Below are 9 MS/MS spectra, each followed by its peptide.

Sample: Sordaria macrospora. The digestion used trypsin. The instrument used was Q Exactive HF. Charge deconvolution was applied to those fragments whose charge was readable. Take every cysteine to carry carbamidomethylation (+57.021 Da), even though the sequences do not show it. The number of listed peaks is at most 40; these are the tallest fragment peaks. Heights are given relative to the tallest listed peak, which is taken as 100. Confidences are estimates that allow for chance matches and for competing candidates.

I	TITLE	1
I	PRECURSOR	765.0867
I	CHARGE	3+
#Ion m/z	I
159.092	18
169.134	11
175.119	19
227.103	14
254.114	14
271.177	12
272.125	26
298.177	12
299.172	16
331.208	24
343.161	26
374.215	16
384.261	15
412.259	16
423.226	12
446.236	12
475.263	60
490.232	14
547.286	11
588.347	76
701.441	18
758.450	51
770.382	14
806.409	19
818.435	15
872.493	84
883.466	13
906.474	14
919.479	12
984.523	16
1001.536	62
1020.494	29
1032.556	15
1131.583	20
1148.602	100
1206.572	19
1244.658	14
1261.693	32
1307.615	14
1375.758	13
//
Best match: STTAFLGAGLIIFENGLLTQAR
ID confidence: high
Other candidates: n/a
Monoisotopic mass: 2292.2478 Da
Ions assigned: 175.119 y1, 374.215 y3, 475.263 y4, 588.347 y5, 701.441 y6, 758.450 y7, 872.493 y8, 1001.536 y9, 1148.602 y10, 1261.693 y11, 806.409 b9, 919.479 b10, 1032.556 b11, 984.523 y9-NH3, 1131.583 y10-NH3, 1244.658 y11-NH3, 272.125 b3-H2O, 343.161 b4-H2O, 490.232 b5-H2O, 299.172 internal LGAG

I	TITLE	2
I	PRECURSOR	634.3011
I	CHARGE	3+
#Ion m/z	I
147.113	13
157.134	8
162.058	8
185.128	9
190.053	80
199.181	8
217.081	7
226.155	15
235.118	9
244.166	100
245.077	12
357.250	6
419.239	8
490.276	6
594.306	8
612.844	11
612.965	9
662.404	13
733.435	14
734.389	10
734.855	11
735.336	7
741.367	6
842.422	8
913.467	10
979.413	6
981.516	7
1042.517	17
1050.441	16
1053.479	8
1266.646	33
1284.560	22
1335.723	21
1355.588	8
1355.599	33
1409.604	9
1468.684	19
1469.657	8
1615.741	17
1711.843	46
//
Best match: (+42.01)-M(+15.99)DEDQGPSHIAPHAIPK
ID confidence: high
Other candidates: n/a
Monoisotopic mass: 1899.8785 Da
Ions assigned: 147.113 y1, 244.166 y2, 357.250 y3, 662.404 y6, 733.435 y7, 612.844 y12²⁺, 734.389 y14²⁺, 1711.843 y16, 190.053 b1, 226.155 y2-H2O, 1335.723 y13-NH3, 1409.604 b13-CH4SO, 162.058 a1, 612.965 parent-CH4SO³⁺, 157.134 internal IA-CO, 185.128 internal IA, 217.081 internal DE-CO, 235.118 internal PH, 245.077 internal DE, 419.239 internal HIAP

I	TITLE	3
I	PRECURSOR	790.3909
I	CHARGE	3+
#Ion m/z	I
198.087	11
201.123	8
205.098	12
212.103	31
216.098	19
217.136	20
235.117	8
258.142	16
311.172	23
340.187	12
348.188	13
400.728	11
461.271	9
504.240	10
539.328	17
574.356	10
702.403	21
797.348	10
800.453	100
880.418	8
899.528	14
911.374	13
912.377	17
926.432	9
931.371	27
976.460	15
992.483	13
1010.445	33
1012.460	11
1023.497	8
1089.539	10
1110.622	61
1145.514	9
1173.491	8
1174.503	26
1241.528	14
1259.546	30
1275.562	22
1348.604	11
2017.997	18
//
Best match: NTIPHYSM(+15.99)QGNPNVPELLSNK
ID confidence: fairly high
Other candidates: n/a
Monoisotopic mass: 2368.1481 Da
Ions assigned: 348.188 y3, 461.271 y4, 574.356 y5, 800.453 y7, 400.728 y7²⁺, 899.528 y8, 1110.622 y10, 216.098 b2, 1145.514 b10, 1259.546 b11, 198.087 b2-H2O, 311.172 b3-H2O, 1241.528 b11-H2O, 201.123 internal LS, 212.103 internal NP, 235.117 internal PH, 340.187 internal PEL

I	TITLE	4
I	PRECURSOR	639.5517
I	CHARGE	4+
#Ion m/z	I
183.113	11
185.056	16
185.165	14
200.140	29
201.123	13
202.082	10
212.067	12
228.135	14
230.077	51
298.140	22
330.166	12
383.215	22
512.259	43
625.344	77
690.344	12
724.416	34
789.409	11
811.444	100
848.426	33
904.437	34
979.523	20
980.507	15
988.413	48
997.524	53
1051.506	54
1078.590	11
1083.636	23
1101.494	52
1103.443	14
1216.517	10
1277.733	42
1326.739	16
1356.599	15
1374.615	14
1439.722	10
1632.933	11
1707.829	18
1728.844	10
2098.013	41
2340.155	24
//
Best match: DNLDPGHVHDDTELWSVLEHAR
ID confidence: fairly high
Other candidates: n/a
Monoisotopic mass: 2554.1837 Da
Ions assigned: 383.215 y3, 512.259 y4, 625.344 y5, 724.416 y6, 811.444 y7, 997.524 y8, 1707.829 y14, 2098.013 y18, 230.077 b2, 979.523 y8-H2O, 980.507 y8-NH3, 212.067 b2-H2O, 202.082 a2, 200.140 internal NL-CO, 228.135 internal NL

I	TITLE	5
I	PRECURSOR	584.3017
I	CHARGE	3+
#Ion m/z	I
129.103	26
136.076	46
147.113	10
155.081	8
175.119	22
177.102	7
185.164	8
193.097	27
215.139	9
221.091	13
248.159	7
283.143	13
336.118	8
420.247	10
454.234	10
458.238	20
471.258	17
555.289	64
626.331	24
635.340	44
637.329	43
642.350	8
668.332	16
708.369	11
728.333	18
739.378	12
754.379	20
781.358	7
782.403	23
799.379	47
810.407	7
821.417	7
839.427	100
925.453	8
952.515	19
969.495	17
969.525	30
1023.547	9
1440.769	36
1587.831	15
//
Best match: KAPSSPCALGFSQTATK
ID confidence: fairly high
Other candidates: n/a
Monoisotopic mass: 1749.8720 Da
Ions assigned: 147.113 y1, 248.159 y2, 420.247 y4, 635.340 y6, 782.403 y7, 839.427 y8, 952.515 y9, 1023.547 y10, 471.258 b5, 728.333 b7, 799.379 b8, 969.495 b10, 129.103 y1-H2O, 821.417 y8-H2O, 454.234 b5-NH3, 781.358 b8-H2O

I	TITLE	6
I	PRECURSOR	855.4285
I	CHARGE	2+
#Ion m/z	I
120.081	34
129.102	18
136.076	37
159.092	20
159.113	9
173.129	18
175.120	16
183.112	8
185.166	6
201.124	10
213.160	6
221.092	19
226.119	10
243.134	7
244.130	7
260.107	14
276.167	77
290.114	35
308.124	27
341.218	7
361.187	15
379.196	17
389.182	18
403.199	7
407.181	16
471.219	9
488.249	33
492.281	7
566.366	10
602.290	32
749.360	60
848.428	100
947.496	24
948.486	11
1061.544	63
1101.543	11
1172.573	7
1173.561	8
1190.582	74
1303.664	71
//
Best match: YGSVLENVVFNPDTR
ID confidence: high
Other candidates: n/a
Monoisotopic mass: 1708.8420 Da
Ions assigned: 175.120 y1, 276.167 y2, 488.249 y4, 602.290 y5, 749.360 y6, 848.428 y7, 947.496 y8, 1061.544 y9, 1190.582 y10, 1303.664 y11, 221.092 b2, 308.124 b3, 471.219 y4-NH3, 1172.573 y10-H2O, 1173.561 y10-NH3, 290.114 b3-H2O, 389.182 b4-H2O, 185.166 internal VL-CO, 213.160 internal VL, 226.119 internal GSV-H2O, 243.134 internal LE, 244.130 internal GSV, 361.187 internal VFN, 120.081 imm(F), 136.076 imm(Y)

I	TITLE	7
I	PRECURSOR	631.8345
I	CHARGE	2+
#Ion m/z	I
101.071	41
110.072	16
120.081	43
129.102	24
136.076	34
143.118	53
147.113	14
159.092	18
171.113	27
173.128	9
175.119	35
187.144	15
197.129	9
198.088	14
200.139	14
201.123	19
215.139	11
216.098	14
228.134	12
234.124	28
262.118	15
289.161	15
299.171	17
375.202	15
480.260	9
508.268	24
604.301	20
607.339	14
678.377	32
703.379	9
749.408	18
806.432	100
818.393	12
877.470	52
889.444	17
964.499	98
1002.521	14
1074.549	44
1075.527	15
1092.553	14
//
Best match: GIQSAGAAVFWR
ID confidence: high
Other candidates: n/a
Monoisotopic mass: 1261.6568 Da
Ions assigned: 175.119 y1, 508.268 y3, 607.339 y4, 678.377 y5, 749.408 y6, 375.202 y6²⁺, 806.432 y7, 877.470 y8, 964.499 y9, 1092.553 y10, 171.113 b2, 299.171 b3, 1074.549 y10-H2O, 1075.527 y10-NH3, 143.118 a2, 198.088 internal QS-H2O, 216.098 internal QS, 101.071 imm(Q), 120.081 imm(F), 159.092 imm(W)

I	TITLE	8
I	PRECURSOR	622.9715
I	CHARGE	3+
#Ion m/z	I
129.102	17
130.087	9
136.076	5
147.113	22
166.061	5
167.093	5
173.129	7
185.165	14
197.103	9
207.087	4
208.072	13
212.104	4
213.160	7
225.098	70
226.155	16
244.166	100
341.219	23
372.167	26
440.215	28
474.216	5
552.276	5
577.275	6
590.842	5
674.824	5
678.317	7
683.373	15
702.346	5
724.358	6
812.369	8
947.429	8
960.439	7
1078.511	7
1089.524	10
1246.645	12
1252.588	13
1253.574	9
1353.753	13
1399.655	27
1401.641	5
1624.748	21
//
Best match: SHFSSSALETHPNLDPK
ID confidence: fairly high
Other candidates: n/a
Monoisotopic mass: 1865.8908 Da
Ions assigned: 147.113 y1, 244.166 y2, 683.373 y6, 225.098 b2, 372.167 b3, 812.369 b15²⁺, 129.102 y1-H2O, 130.087 y1-NH3, 226.155 y2-H2O, 207.087 b2-H2O, 197.103 a2, 212.104 internal PN, 440.215 internal PNLD

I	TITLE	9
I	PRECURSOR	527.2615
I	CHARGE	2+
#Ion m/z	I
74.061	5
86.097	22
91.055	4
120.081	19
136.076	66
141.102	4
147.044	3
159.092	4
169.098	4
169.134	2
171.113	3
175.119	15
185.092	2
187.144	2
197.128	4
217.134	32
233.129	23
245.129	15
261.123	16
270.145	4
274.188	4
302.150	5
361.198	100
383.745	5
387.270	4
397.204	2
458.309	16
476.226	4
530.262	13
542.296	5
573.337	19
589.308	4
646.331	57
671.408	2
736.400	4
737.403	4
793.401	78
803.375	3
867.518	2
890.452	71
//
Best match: YPFGLDWR
ID confidence: high
Other candidates: n/a
Monoisotopic mass: 1052.5080 Da
Ions assigned: 175.119 y1, 361.198 y2, 476.226 y3, 589.308 y4, 646.331 y5, 793.401 y6, 397.204 y6²⁺, 890.452 y7, 261.123 b2, 233.129 a2, 171.113 internal GL, 217.134 internal PF-CO, 245.129 internal PF, 302.150 internal PFG, 530.262 internal PFGLD, 86.097 imm(L/I), 120.081 imm(F), 136.076 imm(Y), 159.092 imm(W)